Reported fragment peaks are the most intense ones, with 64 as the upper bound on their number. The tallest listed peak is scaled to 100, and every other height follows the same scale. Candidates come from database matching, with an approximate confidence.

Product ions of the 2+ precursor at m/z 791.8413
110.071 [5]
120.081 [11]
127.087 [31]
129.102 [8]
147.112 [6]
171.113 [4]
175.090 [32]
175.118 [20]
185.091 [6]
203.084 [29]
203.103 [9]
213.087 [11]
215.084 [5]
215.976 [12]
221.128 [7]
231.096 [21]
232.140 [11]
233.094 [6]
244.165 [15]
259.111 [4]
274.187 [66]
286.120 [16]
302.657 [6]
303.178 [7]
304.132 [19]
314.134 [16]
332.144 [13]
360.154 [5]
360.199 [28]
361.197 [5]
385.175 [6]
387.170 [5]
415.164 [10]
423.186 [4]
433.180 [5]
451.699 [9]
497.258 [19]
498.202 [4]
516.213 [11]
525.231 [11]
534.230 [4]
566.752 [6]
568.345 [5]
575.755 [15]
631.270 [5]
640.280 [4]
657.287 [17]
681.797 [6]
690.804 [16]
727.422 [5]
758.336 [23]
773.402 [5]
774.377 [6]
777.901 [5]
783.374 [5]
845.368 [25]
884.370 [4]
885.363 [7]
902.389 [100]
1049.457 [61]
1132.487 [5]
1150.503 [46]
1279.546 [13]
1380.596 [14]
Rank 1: AMTETFGSTC[Carbamidomethyl]HGAGR (0.99)
PTMs: carbamidomethylation on C10 | Monoisotopic mass: 1581.6664 Da | Precursor error: +1.0 ppm | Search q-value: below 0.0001 | Protein match: RNA-splicing ligase RtcB homolog (EmuJ_001000200, A0A068YG30) | Protein positions: 418-432
Peak annotations: {"902.389": "y9", "1049.457": "y10", "1150.503": "y11", "175.090": "a2", "203.084": "b2", "360.199": "y4", "845.368": "y8", "758.336": "y7", "231.096": "int TE", "175.118": "y1", "497.258": "y5", "304.132": "b3", "657.287": "y6", "286.120": "b3-H2O", "690.804": "y13++", "314.134": "int TET-H2O", "575.755": "y11++", "1380.596": "y13", "1279.546": "y12", "332.144": "int TET", "120.081": "Imm-F", "525.231": "y10++", "213.087": "int TE-H2O", "232.140": "y2", "516.213": "b5-H2O", "415.164": "b4-H2O", "451.699": "y9++", "203.103": "int TE-CO", "885.363": "y9-NH3", "303.178": "y3", "233.094": "int MT", "681.797": "y13-H2O++", "566.752": "y11-H2O++", "1132.487": "y11-H2O", "215.084": "int MT-H2O", "110.071": "Imm-H", "433.180": "b4", "631.270": "y12-H2O++", "640.280": "y12++", "884.370": "y9-H2O", "423.186": "y8++"}

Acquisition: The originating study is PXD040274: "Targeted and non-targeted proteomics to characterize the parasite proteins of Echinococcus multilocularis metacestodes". In terms of species, the sample is from Echinococcus multilocularis. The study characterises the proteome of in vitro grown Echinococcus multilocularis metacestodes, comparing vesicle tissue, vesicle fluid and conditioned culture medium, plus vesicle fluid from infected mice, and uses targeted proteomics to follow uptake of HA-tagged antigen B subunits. Recorded for this sample: material: metacestode vesicle tissue; method: nanoLC C18, Q Exactive, data-dependent label-free. Proteins were digested with trypsin. Fragmented by HCD.